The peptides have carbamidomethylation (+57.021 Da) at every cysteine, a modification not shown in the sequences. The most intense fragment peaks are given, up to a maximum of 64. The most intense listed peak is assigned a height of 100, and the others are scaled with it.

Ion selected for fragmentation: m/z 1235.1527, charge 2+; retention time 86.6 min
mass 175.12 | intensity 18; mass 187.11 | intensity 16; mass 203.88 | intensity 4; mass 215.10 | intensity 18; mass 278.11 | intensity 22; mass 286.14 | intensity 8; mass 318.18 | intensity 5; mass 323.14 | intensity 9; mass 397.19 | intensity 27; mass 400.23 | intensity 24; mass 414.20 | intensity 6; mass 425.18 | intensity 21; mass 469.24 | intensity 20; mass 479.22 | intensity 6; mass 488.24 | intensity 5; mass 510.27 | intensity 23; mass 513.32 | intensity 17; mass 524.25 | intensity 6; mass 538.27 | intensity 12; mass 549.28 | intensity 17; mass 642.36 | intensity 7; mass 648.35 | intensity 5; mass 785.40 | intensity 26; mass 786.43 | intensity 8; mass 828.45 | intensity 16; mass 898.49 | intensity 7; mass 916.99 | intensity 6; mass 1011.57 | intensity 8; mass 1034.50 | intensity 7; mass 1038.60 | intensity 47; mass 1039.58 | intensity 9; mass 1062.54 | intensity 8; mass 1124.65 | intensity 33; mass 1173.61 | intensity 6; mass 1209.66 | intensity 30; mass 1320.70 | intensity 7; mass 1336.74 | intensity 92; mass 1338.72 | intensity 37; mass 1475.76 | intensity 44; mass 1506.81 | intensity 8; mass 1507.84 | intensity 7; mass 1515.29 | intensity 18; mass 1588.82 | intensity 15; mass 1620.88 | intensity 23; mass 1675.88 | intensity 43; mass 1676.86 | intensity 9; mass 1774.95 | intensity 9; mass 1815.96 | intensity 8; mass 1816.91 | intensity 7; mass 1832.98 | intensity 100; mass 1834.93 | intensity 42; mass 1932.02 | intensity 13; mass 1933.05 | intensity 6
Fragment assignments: y1 +R (175.12); y4 +TCL (549.28); y5 +V (648.35); y6 +H (785.40); y7 +L (898.49); y8 +L (1011.57); y11 +PDI (1336.74); y14 +NGL (1620.88); y16 +PD (1832.98); y16++ (916.99); y17 +V (1932.02); b3 +GYG (278.11); b4 +F (425.18); a4 (397.19); GFI internal (318.18)
Putative peptide: GYGFIVPDNGLPDILLHVTCLR
P(correct): 0.99
Mods: only the fixed ones; Monoisotopic mass: 2468.2886 Da; Mass error: +0.9 ppm; Backbone bonds with an ion: 12 of 21; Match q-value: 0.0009; Measured neutral mass: 2468.291 Da; Order not fixed by the main ion series: G1-G3, P7-D8, N9-L11, P12-I14, T19-L21

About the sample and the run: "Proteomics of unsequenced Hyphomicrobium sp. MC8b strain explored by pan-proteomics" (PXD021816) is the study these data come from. The origin of the sample is Hyphomicrobium sp. MC8b. Conditions of this sample: strain: MC8b; material: cells; medium: mineral minimal medium; time: exponential phase; genome: PRJEB40967. The peptides come from proteins digested with trypsin. MS used: Q Exactive HF.